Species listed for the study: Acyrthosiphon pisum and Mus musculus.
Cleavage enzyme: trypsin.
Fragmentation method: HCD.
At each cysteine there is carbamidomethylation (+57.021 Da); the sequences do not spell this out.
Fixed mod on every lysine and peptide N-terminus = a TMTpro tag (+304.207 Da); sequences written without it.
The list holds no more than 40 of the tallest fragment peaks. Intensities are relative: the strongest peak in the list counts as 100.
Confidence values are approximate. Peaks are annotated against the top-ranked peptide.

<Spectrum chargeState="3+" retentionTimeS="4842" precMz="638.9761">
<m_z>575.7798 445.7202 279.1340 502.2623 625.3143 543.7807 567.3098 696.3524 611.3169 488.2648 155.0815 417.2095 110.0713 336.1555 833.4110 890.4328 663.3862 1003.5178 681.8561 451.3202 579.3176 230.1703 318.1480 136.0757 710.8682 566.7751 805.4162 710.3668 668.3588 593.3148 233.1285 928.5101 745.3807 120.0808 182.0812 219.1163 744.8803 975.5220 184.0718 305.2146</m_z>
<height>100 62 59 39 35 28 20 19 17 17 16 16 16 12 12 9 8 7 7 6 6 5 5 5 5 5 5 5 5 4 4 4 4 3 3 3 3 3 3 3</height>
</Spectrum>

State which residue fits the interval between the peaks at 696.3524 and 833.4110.
Between the peaks lies a gap of 137.0586, matching histidine (H), for which the residue mass is 137.0589.

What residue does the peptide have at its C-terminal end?
It is tyrosine (Y).

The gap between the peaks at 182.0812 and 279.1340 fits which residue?
Difference 97.0528, in line with proline (P) (residue mass 97.0528).

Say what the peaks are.
m/z 110.07: imm. H
m/z 120.08: imm. F
m/z 136.08: imm. Y
m/z 155.08: internal-GP
m/z 182.08: y1
m/z 279.13: y2
m/z 305.21: intact tag
m/z 318.15: internal-GIM[+15.9949]
m/z 336.16: y3
m/z 417.21: b4^2
m/z 445.72: b5^2
m/z 502.26: b6^2
m/z 566.78: b7-18^2
m/z 567.31: b2
m/z 575.78: b7^2
m/z 625.31: b8^2
m/z 668.36: a3
m/z 681.86: b9^2
m/z 696.35: b3
m/z 710.37: b10^2
m/z 710.87: b10^2 iso1
m/z 805.42: a4
m/z 833.41: b4
m/z 890.43: b5
m/z 975.52: a6
m/z 1003.52: b6

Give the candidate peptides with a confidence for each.
1. FDEHGIM[+15.9949]VLGCGPY (prob. 0.99)

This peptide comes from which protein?
Carbamoyl-phosphate synthase [ammonia], mitochondrial (Cps1, Q8C196, Mus musculus), residues 971 to 984.

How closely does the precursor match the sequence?
That is an error of +4.6 ppm, since the calculated m/z is 638.9732.

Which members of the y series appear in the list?
y1, y2 and y3.